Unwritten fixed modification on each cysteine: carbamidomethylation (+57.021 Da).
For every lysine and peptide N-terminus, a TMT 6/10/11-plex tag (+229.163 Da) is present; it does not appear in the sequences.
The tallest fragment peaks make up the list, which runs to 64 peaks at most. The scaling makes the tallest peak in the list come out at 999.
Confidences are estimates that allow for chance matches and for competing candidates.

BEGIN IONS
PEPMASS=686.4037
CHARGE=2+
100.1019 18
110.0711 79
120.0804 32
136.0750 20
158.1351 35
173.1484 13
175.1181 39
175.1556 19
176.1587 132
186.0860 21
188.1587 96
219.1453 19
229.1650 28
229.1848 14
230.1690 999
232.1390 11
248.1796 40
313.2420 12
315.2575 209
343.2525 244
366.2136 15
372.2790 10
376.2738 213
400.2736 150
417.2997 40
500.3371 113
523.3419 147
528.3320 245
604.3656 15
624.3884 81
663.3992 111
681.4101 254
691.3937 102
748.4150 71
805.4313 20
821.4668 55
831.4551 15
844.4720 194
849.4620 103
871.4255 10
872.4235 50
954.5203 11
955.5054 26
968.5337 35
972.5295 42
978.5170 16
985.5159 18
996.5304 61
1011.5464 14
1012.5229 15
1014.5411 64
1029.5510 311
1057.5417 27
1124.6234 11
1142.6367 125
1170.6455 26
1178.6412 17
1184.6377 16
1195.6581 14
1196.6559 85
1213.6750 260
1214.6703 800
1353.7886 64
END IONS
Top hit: LGQYGTFK
How sure: 99%
Other candidates: nothing close
Modifications: only the fixed ones; Chemical formula: C59[13C]8H104N12[15N]2O16; Calculated mass: 1370.7964 Da; Precursor mass error: -2.6 ppm; Intensity explained: 64%; Bonds covered: 7 of 7; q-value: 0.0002; Protein: Uncharacterized protein (NEMVEDRAFT_v1g241481, A7RY46); Organism: Nematostella vectensis
Peak assignments: 120.0804 -> Imm-F, 136.0750 -> Imm-Y, 186.0860 -> int(GQ), 230.1690 -> cleaved tag, 315.2575 -> a1, 343.2525 -> b1, 372.2790 -> a2, 376.2738 -> y1, 400.2736 -> b2, 500.3371 -> a3, 523.3419 -> y2, 528.3320 -> b3, 624.3884 -> y3, 663.3992 -> y4-H2O, 681.4101 -> y4, 691.3937 -> b4, 748.4150 -> b5, 821.4668 -> a6, 831.4551 -> b6-H2O, 844.4720 -> y5, 849.4620 -> b6, 954.5203 -> y6-H2O, 955.5054 -> y6-NH3, 968.5337 -> a7, 972.5295 -> y6, 978.5170 -> b7-H2O, 996.5304 -> b7, 1011.5464 -> y7-H2O, 1012.5229 -> y7-NH3, 1029.5510 -> y7

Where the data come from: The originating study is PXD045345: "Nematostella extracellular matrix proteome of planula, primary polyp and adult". The sample comes from Nematostella vectensis. The sample: material: decellularized mesoglea (extracellular matrix). The enzyme used for digestion was trypsin. Data acquired on Q Exactive.